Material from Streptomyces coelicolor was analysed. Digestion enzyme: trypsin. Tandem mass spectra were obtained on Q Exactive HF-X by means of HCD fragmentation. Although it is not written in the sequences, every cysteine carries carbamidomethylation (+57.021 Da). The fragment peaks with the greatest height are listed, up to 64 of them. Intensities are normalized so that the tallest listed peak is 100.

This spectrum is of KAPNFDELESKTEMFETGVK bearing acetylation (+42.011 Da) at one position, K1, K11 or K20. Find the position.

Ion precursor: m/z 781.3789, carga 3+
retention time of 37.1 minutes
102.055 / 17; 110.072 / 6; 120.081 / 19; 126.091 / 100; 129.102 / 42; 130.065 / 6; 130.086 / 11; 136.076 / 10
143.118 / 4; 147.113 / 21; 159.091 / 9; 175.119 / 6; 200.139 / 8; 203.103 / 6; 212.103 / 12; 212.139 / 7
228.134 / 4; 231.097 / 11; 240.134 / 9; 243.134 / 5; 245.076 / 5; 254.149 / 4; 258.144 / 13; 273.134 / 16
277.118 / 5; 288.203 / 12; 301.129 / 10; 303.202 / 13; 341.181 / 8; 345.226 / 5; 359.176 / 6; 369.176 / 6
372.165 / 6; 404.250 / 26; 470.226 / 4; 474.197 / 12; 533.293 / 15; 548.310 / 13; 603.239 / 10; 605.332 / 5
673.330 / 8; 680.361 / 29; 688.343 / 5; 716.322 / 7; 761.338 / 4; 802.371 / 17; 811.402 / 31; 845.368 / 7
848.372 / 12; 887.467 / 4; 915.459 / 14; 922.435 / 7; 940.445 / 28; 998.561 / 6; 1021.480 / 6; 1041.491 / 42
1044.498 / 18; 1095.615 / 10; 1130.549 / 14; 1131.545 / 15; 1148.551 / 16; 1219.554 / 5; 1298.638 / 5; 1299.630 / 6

The residue carrying it is K11: KAPNFDELESK[Acetyl]TEMFETGVK. K11 accounts for y6 at 680.361, y7 at 811.402 and y9 at 1041.491, which K20 cannot do. Supporting ion data: b7 at 802.371, b8 at 915.459 and b9 at 1044.498. Fit: K11, not K1.

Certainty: confident, 99%
Fragment annotation:
- 102.055: Imm-E
- 120.081: Imm-F
- 126.091: Imm-K(ac)-NH3
- 129.102: y1-H2O
- 130.086: y1-NH3
- 143.118: Imm-K(ac)
- 147.113: y1
- 200.139: b2
- 203.103: internal-TE-CO
- 212.103: internal-PN
- 231.097: internal-TE
- 243.134: internal-EL
- 245.076: internal-DE
- 258.144: y5-H2O²⁺
- 277.118: internal-FE
- 303.202: y3
- 404.250: y4
- 474.197: internal-PNFD
- 533.293: y5
- 603.239: internal-PNFDE
- 673.330: b6
- 680.361: y6
- 716.322: internal-PNFDEL
- 802.371: b7
- 811.402: y7
- 887.467: a8
- 915.459: b8
- 922.435: y8-H2O
- 940.445: y8
- 1041.491: y9
- 1044.498: b9
- 1298.638: y11